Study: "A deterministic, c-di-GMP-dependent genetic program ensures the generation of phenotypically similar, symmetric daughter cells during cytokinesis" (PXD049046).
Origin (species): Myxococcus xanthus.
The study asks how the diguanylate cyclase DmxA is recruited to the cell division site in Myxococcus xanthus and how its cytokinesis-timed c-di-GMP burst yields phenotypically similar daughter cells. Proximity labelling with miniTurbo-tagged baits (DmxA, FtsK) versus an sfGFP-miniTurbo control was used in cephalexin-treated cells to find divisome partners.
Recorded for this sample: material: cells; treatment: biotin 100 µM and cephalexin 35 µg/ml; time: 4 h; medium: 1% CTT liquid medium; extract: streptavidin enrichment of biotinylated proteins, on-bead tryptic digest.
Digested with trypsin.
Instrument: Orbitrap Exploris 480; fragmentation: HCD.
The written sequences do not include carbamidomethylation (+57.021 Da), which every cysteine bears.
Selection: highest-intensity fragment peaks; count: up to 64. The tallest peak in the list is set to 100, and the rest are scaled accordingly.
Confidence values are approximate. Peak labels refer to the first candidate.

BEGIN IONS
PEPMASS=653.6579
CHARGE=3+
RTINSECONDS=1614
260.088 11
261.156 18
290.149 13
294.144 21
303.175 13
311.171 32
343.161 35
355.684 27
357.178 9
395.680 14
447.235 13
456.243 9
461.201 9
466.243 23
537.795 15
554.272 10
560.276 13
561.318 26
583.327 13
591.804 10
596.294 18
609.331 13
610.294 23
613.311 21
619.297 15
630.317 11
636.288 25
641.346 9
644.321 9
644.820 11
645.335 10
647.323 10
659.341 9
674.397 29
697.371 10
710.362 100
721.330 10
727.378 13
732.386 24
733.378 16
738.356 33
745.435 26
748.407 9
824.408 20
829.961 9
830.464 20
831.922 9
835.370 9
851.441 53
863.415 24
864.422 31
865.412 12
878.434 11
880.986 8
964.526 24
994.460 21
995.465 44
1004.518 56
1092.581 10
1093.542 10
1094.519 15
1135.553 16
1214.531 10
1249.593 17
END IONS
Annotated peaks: internal SGD = 260.088 | y(3) = 303.175 | y(6)^2 = 355.684 | y(4) = 466.243 | b(4) = 561.318 | y(5)-NH3 = 596.294 | y(5) = 613.311 | b(5) = 674.397 | y(6) = 710.362 | b(13)-H2O^2 = 738.356 | b(6) = 745.435 | y(7) = 824.408 | b(15)^2 = 864.422 | b(9) = 1004.518 | b(10) = 1135.553 | y(11) = 1214.531 | b(11) = 1249.593
What it could be:
- RIYQLASGDMNPFYAGR (99%)
Modified residues: none
Monoisotopic mass: 1957.9469 Da
Explained intensity: 39%
Bond coverage: 10 of 16
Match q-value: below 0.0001
Protein's organism: Myxococcus xanthus
Precursor neutral mass: 1957.952 Da
Order not shown by the fragments: R1-Q4, S7-D9, G16-R17
Further peaks fit a co-eluting peptide: VDQLLQYWGGK/2 at m/z 653.84, with y(3) = 261.156 | b(3) = 343.161 | y(4) = 447.235 | b(4) = 456.243 | y(7) = 851.441 | y(8) = 964.526 | y(9) = 1092.581